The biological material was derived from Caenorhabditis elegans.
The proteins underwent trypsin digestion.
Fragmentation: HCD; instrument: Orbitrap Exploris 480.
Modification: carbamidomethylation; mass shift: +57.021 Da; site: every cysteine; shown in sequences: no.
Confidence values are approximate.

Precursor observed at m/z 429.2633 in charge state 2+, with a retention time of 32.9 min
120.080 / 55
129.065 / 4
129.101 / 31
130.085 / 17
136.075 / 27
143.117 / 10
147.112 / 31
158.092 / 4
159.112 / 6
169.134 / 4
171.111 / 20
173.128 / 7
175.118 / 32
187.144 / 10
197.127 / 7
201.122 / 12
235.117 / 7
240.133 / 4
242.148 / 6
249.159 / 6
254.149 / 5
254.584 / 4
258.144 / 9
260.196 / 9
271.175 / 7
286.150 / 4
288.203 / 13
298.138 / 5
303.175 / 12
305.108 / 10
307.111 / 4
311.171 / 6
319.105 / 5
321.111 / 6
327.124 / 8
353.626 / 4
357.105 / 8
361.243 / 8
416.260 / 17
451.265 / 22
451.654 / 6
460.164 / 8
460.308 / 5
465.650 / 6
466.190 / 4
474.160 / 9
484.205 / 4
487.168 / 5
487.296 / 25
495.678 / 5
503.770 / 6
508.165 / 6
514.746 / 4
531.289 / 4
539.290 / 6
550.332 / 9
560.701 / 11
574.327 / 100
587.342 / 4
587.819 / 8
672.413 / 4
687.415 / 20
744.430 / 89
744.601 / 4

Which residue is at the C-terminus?
Residue: arginine (R).

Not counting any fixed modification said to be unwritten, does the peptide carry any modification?
Nope.

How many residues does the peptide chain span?
It contains 9 residues.

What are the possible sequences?
IGISALGAR, 0.99

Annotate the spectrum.
m/z 129.065: internal-GA
m/z 143.117: a2
m/z 158.092: y1-NH3
m/z 171.111: b2
m/z 173.128: internal-IS-CO
m/z 175.118: y1
m/z 201.122: internal-IS
m/z 240.133: internal-GIS-H2O
m/z 242.148: internal-ALG
m/z 258.144: internal-GIS
m/z 286.150: y3-NH3
m/z 303.175: y3
m/z 416.260: y4
m/z 487.296: y5
m/z 574.327: y6
m/z 687.415: y7
m/z 744.430: y8

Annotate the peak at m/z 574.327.
The peak at m/z 574.327 is the ion y6, which here means the last 6 residues (SALGAR), charge 1+.

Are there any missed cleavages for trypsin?
No, none.

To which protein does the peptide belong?
Connector enhancer of kinase suppressor of ras (cnk-1, G5EEW9), residues 100 to 108.

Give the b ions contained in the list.
b2.